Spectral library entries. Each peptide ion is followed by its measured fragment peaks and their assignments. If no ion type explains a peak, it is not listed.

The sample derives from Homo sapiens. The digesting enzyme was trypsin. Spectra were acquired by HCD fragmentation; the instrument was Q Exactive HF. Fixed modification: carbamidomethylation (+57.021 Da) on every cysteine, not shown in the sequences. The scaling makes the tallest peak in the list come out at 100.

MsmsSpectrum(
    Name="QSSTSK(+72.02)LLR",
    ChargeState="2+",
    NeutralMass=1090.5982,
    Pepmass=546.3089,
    ions={401.290: (61, "y3+"), 537.301: (57, "prec-H2O++"), 537.803: (100, "prec-NH3++"), 601.407: (65, "y4+"), 688.428: (99, "y5+"), 876.515: (53, "y7+")}
)
Posterior probability: 0.90